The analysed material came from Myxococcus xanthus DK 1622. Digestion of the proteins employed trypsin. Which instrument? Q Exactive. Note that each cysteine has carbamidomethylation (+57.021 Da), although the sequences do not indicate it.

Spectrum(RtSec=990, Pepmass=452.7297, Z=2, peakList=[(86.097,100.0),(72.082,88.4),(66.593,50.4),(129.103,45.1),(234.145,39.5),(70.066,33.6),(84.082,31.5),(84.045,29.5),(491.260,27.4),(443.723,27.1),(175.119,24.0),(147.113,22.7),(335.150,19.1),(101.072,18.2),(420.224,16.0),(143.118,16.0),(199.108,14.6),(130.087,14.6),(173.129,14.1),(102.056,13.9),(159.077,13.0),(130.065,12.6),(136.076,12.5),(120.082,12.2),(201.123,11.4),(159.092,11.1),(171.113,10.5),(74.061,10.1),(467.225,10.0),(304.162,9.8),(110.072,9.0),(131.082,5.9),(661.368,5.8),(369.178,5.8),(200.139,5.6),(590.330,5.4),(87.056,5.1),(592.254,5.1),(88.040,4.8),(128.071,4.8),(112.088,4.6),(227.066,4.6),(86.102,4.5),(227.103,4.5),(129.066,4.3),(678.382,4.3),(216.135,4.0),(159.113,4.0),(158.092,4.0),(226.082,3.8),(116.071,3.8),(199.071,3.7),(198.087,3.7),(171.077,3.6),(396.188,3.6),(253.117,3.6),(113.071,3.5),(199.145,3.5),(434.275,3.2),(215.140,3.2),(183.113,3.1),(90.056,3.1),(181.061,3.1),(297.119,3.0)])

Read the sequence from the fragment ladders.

The precursor's neutral mass is 903.445 Da, given m/z 452.7297 and charge 2+.

y-ion series, C-terminus onward, starting at 19.018 (water plus a proton):
y1 147.113: +128.095 = K
y2 234.145: +87.032 = S
y3 420.224: +186.079 = W
y4 491.260: +71.036 = A
y5 590.330: +99.070 = V
y6 661.368: +71.038 = A
MH+ minus the last y ion: 243.08 = maybe D + Q, or E + N, or G + W; order not shown

From these steps alone: <gap 243.08>AVAWSK.

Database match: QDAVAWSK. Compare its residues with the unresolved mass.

QD weighs 243.086, for the gap of 243.08.
The peptide's calculated mass is 903.445 Da.

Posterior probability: 99%
Annotated peaks: immonium V (72.082) | y_1-H2O (129.103) | y_2 (234.145) | immonium K-NH3 (84.082) | immonium Q-NH3 (84.045) | y_4 (491.260) | parent-H2O++ (443.723) | y_1 (147.113) | a_1 (101.072) | y_3 (420.224) | y_1-NH3 (130.087) | immonium W (159.092) | b_5-H2O (467.225) | y_6 (661.368) | y_5 (590.330) | immonium D (88.040) | b_2-NH3 (227.066) | y_2-H2O (216.135) | b_2-H2O (226.082) | b_4-H2O (396.188) | b_3-H2O (297.119)